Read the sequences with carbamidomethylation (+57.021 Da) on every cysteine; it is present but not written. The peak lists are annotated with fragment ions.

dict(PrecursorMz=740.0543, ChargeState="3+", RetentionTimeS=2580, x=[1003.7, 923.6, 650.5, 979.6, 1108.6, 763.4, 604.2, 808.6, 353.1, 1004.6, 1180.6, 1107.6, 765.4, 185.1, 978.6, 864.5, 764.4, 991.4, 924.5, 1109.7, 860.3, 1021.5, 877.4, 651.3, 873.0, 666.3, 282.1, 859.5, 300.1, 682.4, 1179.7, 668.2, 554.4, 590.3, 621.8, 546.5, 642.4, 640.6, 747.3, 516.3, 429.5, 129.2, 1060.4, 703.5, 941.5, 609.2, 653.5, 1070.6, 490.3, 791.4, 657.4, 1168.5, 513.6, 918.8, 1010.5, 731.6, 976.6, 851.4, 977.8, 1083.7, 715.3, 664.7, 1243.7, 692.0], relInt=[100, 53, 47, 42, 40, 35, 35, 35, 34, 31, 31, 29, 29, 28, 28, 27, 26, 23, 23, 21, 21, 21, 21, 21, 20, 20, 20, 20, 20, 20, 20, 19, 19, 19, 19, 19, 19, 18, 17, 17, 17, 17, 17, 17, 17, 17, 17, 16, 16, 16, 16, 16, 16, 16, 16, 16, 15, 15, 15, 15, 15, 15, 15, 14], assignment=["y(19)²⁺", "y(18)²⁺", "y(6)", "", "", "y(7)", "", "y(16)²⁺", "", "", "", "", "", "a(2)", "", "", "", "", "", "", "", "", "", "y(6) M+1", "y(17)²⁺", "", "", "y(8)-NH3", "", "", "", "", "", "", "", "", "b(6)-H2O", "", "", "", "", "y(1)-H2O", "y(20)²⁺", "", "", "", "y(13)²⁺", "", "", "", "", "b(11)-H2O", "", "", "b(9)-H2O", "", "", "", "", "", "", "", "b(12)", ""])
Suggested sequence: VLCTEGRPDGTGVLLSSELSK
Estimated confidence: confident, 99%
Also possible: nothing close
Modified residues: only the fixed ones; Formula: C93H160N26O34S; Monoisotopic mass: 2217.1311 Da; Bond coverage: 9 of 20; Observed mass: 2217.141 Da; Stretches of unproven order: G6-P8, D9-G12, V13-L14, S16-K21

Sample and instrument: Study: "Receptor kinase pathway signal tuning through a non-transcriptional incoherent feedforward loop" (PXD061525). Source species: Arabidopsis thaliana. Anti-GFP immunoprecipitation of MAKR5-GFP, SDS-PAGE, in-gel trypsin digestion (5 lane slices for shotgun, or MAKR5 band for phospho analysis); nano-LC C18 on an Orbitrap Fusion, DDA top speed, HCD, ion-trap MS2. Sample details: treatment: CLE45 peptide; material: roots; dose: 20 nM; time: 3 h treatment; extract: anti-GFP immunoprecipitate, gel lane 15-250 kDa. Proteins were cut into peptides with trypsin. Instrument | Orbitrap Fusion. Expect fragment mass errors of up to 0.5 m/z.